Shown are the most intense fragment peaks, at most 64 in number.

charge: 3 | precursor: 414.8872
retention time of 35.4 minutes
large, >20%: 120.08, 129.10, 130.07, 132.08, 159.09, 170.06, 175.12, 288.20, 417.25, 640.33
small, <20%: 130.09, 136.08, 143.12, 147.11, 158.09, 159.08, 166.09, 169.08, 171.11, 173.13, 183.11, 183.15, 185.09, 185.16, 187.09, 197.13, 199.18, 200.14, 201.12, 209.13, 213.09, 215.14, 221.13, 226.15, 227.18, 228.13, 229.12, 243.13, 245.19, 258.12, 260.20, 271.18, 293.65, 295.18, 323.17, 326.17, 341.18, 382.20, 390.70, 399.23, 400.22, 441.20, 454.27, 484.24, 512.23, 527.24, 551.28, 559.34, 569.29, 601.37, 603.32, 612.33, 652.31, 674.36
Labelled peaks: {"y_1": 175.12, "y_2": 288.20, "y_3": 417.25, "y_3²⁺": 209.13, "y_4": 603.32, "y_5": 674.36, "b_2": 226.15, "b_3": 341.18, "b_4": 454.27, "b_5": 569.29, "b_6": 640.33, "y_1-NH3": 158.09, "y_2-NH3": 271.18, "y_3-H2O": 399.23, "y_3-NH3": 400.22, "y_4-NH3²⁺": 293.65, "b_3-H2O": 323.17, "b_5-H2O": 551.28, "a_6": 612.33, "internal PD-CO": 185.09, "internal DI-CO": 201.12, "internal PD": 213.09, "internal EL-CO": 215.14, "internal DI": 229.12, "internal EL": 243.13, "internal AW": 258.12, "internal PDI": 326.17, "internal PDID": 441.20, "internal PDIDA": 512.23, "imm W": 159.09}
Best match: KPDIDAWELR [high]
Molecular formula: C56H87N15O17; Calculated mass: 1241.6404 Da; Mass error: -0.5 ppm; Bonds covered: 8 of 9; Source protein: Cytochrome c oxidase subunit 5A, mitochondrial (Cox5a, P12787); Taxon: Mus musculus; Order taken from the database: K1-P2

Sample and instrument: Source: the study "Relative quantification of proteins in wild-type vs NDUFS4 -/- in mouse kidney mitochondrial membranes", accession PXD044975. The sample analysed here came from Mus musculus. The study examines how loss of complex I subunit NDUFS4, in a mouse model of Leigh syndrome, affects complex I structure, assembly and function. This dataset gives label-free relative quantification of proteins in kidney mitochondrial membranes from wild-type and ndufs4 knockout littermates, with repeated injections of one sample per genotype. The sample: material: kidney mitochondrial membranes; genotype: Ndufs4 knockout (-/-); health: Leigh syndrome model; time: age 4-5 weeks. Proteolysis: trypsin. These are HCD spectra acquired on Q Exactive HF.